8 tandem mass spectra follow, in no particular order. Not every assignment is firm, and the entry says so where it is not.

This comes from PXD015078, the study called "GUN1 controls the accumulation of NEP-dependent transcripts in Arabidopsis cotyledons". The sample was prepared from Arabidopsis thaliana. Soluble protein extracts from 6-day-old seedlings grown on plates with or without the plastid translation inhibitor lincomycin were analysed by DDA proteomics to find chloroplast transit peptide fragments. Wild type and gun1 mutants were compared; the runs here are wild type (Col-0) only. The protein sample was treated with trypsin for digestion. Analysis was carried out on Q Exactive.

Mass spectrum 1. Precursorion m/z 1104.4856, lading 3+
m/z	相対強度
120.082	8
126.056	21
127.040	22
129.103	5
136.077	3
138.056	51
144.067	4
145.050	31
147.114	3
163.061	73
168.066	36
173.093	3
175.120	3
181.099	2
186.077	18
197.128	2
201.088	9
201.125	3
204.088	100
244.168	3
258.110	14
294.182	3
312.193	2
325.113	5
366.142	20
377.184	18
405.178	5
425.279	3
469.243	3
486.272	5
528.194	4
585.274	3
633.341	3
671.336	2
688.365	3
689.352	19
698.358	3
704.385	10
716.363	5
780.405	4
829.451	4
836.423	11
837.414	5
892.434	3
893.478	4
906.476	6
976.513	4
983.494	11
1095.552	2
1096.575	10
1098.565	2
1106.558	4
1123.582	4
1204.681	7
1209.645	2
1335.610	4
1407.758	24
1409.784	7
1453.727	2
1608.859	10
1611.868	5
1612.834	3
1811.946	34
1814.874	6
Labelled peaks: 147.114 = y1, 486.272 = y5, 633.341 = y6, 780.405 = y7, 893.478 = y8, 1204.681 = y11, 201.088 = b2, 258.110 = b3, 405.178 = b4, 716.363 = b7, 829.451 = b8, 976.513 = b9, 1123.582 = b10, 129.103 = y1-H2O, 469.243 = y5-NH3, 585.274 = b6-H2O, 698.358 = b7-H2O, 173.093 = a2, 377.184 = a4, 688.365 = a7, 138.056 = oxonium HexNAc fragment, 144.067 = oxonium HexNAc fragment, 168.066 = oxonium HexNAc-2H2O, 186.077 = oxonium HexNAc-H2O, 204.088 = oxonium HexNAc, 366.142 = oxonium HexHexNAc, 528.194 = oxonium Hex2HexNAc, 906.476 = Y1++, 1608.859 = Y0, 1811.946 = Y1, 294.182 = internal-PTI-H2O, 312.193 = internal-PTI, 425.279 = internal-PTIL, 120.082 = immonium F
Likeliest peptide: AEGFPTILFFPAGN(+1702.58)K (prob. 0.90)
Theoretical neutral mass: 3310.4161 Da
Precursor mass error: +5.7 ppm
Share of listed intensity explained: 57%

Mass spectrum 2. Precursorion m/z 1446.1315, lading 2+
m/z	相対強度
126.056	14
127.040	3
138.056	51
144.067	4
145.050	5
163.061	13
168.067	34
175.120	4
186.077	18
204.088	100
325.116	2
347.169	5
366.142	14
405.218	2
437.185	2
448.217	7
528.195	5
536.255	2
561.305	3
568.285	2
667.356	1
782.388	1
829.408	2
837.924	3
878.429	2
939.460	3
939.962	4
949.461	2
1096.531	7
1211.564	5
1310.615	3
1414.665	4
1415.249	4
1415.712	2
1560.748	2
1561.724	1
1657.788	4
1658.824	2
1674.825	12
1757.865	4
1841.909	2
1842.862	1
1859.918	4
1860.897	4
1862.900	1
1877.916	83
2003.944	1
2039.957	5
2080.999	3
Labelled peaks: 175.120 = y1, 347.169 = y3, 448.217 = y4, 561.305 = y5, 405.218 = b4, 568.285 = b5, 667.356 = b6, 1096.531 = b10-H2O, 138.056 = oxonium HexNAc fragment, 144.067 = oxonium HexNAc fragment, 168.067 = oxonium HexNAc-2H2O, 186.077 = oxonium HexNAc-H2O, 204.088 = oxonium HexNAc, 366.142 = oxonium HexHexNAc, 528.195 = oxonium Hex2HexNAc, 837.924 = Y0++, 939.460 = Y1++, 1674.825 = Y0, 1877.916 = Y1, 2080.999 = Y2, 939.962 = Y1++ isotope
Likeliest peptide: FGLSYVDFANITGDR carrying about 1216 Da of N-glycan of unsettled composition (prob. 0.90)

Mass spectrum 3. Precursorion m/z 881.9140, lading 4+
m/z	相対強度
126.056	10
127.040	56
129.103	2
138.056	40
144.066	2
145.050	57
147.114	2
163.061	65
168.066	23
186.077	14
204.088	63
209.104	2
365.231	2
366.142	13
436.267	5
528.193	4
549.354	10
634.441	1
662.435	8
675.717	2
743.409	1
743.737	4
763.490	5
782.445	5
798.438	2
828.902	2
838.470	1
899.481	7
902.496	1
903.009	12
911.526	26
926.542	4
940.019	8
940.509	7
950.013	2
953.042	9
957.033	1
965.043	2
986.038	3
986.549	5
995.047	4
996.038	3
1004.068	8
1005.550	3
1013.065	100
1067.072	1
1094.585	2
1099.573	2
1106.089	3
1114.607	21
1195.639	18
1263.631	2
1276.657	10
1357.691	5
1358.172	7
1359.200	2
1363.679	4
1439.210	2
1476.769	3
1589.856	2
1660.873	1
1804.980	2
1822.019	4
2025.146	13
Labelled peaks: 147.114 = y1, 782.445 = y7, 365.231 = b3, 436.267 = b4, 549.354 = b5, 662.435 = b6, 763.490 = b7, 926.542 = b8, 838.470 = b15++, 129.103 = y1-H2O, 634.441 = a6, 138.056 = oxonium HexNAc fragment, 144.066 = oxonium HexNAc fragment, 168.066 = oxonium HexNAc-2H2O, 186.077 = oxonium HexNAc-H2O, 204.088 = oxonium HexNAc, 366.142 = oxonium HexHexNAc, 528.193 = oxonium Hex2HexNAc, 675.717 = Y1+++, 743.409 = Y2+++, 911.526 = Y0++, 1013.065 = Y1++, 1114.607 = Y2++, 1195.639 = Y3++, 1276.657 = Y4++, 1357.691 = Y5++, 1822.019 = Y0, 2025.146 = Y1, 209.104 = internal-HA
Likeliest peptide: KVHAILTYN(+1702.58)GTNHLIK (prob. 0.90)
Theoretical neutral mass: 3523.6074 Da
Precursor mass error: +5.5 ppm
Share of listed intensity explained: 57%

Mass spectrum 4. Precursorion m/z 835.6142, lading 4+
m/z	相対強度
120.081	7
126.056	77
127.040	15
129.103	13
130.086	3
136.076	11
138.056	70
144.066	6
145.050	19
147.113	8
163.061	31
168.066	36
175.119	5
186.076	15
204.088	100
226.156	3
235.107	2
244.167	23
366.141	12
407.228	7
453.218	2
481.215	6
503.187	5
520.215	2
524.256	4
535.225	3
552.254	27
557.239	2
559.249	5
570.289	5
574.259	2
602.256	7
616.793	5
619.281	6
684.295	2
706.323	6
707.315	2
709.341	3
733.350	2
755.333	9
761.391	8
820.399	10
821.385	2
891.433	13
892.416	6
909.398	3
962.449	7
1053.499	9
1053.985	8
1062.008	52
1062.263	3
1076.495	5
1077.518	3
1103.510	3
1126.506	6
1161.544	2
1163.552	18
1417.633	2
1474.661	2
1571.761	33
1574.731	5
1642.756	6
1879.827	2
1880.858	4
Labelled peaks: 147.113 = y1, 244.167 = y2, 407.228 = y3, 570.289 = y4, 733.350 = y5, 820.399 = y6, 891.433 = y7, 962.449 = y8, 1076.495 = y9, 709.341 = y12++, 1571.761 = y14, 481.215 = b5, 552.254 = b6, 706.323 = b8, 524.256 = b11++, 1161.544 = b12, 616.793 = b13++, 1879.827 = b18, 129.103 = y1-H2O, 130.086 = y1-NH3, 226.156 = y2-H2O, 535.225 = b6-NH3, 453.218 = a5, 138.056 = oxonium HexNAc fragment, 144.066 = oxonium HexNAc fragment, 168.066 = oxonium HexNAc-2H2O, 186.076 = oxonium HexNAc-H2O, 204.088 = oxonium HexNAc, 366.141 = oxonium HexHexNAc, 1062.008 = Y0++, 1163.552 = Y1++, 120.081 = immonium F, 136.076 = immonium Y
Likeliest peptide: N(+1216.42)ATGHAPGPPFNAASYYYPK (prob. 0.90)
Theoretical neutral mass: 3338.4137 Da
Precursor mass error: +4.2 ppm
Share of listed intensity explained: 67%

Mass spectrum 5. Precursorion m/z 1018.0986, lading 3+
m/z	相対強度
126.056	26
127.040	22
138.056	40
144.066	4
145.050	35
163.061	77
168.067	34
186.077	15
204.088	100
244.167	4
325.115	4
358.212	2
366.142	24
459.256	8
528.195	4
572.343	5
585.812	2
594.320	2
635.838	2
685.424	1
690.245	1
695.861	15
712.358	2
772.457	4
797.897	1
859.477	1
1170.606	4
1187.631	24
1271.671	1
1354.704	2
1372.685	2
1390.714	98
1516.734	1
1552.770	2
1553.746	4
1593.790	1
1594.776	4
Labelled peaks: 244.167 = y2, 358.212 = y3, 459.256 = y4, 572.343 = y5, 685.424 = y6, 772.457 = y7, 859.477 = y8, 712.358 = b7-NH3, 138.056 = oxonium HexNAc fragment, 144.066 = oxonium HexNAc fragment, 168.067 = oxonium HexNAc-2H2O, 186.077 = oxonium HexNAc-H2O, 204.088 = oxonium HexNAc, 366.142 = oxonium HexHexNAc, 528.195 = oxonium Hex2HexNAc, 594.320 = Y0++, 695.861 = Y1++, 1187.631 = Y0, 1390.714 = Y1, 1593.790 = Y2
Likeliest peptide: VDN(+1864.63)SSLITNPK (prob. 0.90)
Theoretical neutral mass: 3051.2535 Da
Precursor mass error: +6.7 ppm
Share of listed intensity explained: 67%

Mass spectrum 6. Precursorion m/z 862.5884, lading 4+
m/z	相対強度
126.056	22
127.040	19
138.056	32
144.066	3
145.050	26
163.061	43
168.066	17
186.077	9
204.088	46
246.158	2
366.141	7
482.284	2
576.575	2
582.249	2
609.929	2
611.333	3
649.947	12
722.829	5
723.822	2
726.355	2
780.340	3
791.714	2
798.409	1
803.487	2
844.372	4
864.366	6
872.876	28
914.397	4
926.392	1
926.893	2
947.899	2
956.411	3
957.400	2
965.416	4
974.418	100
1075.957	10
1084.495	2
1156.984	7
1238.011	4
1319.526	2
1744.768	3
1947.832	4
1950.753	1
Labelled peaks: 246.158 = y2, 482.284 = y4, 611.333 = y5, 726.355 = y6, 956.411 = y8, 1084.495 = y9, 722.829 = y13++, 780.340 = y14++, 138.056 = oxonium HexNAc fragment, 144.066 = oxonium HexNAc fragment, 168.066 = oxonium HexNAc-2H2O, 186.077 = oxonium HexNAc-H2O, 204.088 = oxonium HexNAc, 366.141 = oxonium HexHexNAc, 582.249 = Y0+++, 649.947 = Y1+++, 872.876 = Y0++, 974.418 = Y1++, 1075.957 = Y2++, 1156.984 = Y3++, 1238.011 = Y4++, 1744.768 = Y0, 1947.832 = Y1
Likeliest peptide: AN(+1702.58)DSTGDKDDDEHVAR (prob. 0.90)
Theoretical neutral mass: 3446.3109 Da
Precursor mass error: +3.9 ppm
Share of listed intensity explained: 67%

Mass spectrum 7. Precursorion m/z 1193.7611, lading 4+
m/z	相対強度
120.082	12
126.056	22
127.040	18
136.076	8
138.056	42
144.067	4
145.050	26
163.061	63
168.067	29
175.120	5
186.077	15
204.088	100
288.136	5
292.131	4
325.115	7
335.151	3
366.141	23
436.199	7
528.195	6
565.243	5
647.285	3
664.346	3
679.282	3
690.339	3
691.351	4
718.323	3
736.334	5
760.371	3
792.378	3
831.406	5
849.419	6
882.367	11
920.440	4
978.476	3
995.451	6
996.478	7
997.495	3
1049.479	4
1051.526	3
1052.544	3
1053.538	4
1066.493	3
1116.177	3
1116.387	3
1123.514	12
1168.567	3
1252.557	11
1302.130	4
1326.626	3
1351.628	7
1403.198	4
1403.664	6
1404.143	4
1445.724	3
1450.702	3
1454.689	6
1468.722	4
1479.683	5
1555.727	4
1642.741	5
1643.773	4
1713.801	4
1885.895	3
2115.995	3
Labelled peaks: -
Likeliest peptide: unidentified

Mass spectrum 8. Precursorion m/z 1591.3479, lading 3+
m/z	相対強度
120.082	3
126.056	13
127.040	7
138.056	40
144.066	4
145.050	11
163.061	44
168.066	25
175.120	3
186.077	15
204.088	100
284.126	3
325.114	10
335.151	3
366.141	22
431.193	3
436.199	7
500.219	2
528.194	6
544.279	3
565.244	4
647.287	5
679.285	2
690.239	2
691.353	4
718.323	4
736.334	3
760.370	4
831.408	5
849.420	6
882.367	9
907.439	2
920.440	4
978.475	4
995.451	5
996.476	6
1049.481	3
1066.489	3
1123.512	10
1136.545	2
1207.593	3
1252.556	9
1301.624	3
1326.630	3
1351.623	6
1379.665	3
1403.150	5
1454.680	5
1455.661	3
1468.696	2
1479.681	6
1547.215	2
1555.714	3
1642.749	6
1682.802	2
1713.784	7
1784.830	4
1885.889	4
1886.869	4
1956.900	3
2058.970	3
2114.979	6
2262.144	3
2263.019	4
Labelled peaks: -
Likeliest peptide: unassigned